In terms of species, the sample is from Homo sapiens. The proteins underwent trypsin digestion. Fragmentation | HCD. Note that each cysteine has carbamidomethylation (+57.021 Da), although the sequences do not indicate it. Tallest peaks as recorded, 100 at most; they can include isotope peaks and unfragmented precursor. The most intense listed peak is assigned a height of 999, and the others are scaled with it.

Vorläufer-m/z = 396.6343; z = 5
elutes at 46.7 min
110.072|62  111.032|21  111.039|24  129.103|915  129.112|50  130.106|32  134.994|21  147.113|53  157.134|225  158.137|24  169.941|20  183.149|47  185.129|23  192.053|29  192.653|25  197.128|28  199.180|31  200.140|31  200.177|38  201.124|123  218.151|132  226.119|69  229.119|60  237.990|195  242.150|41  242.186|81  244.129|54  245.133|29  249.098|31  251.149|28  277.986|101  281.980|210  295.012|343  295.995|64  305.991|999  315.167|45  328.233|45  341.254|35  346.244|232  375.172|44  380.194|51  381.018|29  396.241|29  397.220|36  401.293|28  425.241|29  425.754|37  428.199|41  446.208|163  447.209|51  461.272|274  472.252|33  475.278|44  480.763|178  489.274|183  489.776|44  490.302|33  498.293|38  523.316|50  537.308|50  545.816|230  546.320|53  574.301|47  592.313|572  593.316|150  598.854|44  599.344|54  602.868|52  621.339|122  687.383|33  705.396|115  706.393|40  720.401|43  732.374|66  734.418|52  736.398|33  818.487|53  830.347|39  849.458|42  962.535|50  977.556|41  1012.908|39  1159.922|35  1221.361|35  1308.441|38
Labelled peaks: 147.11 [y1] | 218.15 [y2] | 346.24 [y3] | 461.27 [y4] | 592.31 [y5] | 705.40 [y6] | 818.49 [y7] | 185.13 [b2] | 129.10 [y1-18] | 200.14 [y2-18] | 201.12 [y2-17] | 328.23 [y3-18] | 574.30 [y5-18] | 687.38 [y6-18] | 157.13 [a2] | 315.17 [internal DKA] | 341.25 [internal LKV] | 375.17 [internal MDK] | 380.19 [internal IEH] | 446.21 [internal MDKA] | 110.07 [H immonium] | 130.11 [y1-18 isotope] | 158.14 [a2 isotope] | 447.21 [internal MDKA isotope] | 593.32 [y5 isotope]
Suggested sequence: ALKVEIEHLQLLMDKAK
Confidence in the match: almost certain, 99%
Chemical formula: C89H155N23O25S; Calculated monoisotopic mass: 1978.1285 Da; Precursor mass error: +3.3 ppm; Intensity explained: 43%; Backbone bonds with an ion: 8 of 16; From protein: Kinesin-like protein KIF6 (KIF6, Q6ZMV9); Species: Homo sapiens; Residues whose order the peaks leave open: A1-L2, K3-Q10